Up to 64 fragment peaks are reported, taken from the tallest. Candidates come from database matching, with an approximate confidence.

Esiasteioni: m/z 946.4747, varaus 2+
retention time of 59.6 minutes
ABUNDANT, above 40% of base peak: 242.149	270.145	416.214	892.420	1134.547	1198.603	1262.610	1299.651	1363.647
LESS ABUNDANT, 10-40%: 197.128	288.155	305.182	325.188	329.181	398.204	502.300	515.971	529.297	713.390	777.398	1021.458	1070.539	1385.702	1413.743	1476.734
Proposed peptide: SSIQITGALEDQM[Oxidation]NQLK 99%
Calculated mass: 1890.9357 Da; Precursor error: -0.4 ppm; Explained intensity: 89%; Species: Mus musculus; Precursor neutral mass: 1890.935 Da; Residues the ladder does not order: S1-I3, G7-A8, Q12-M13, N14-K17
Labelled peaks:
1363.647  y12
1299.651  y12-64
1262.610  y11
416.214  b4
270.145  b3-18
242.149  int IQ
1198.603  y11-64
892.420  y7
1134.547  y9
1021.458  y8
398.204  b4-18
1476.734  y13
777.398  y6
502.300  y4
329.181  int SIQ
529.297  b5
713.390  y6-64
288.155  b3

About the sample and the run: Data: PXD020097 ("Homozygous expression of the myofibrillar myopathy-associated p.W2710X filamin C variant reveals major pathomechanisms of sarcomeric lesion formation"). Biological source: Mus musculus. Recorded for this sample: material: soleus muscle fiber sarcoplasm, laser-microdissected; extract: tryptic digest. Protein cleavage by trypsin. Which instrument? Q Exactive.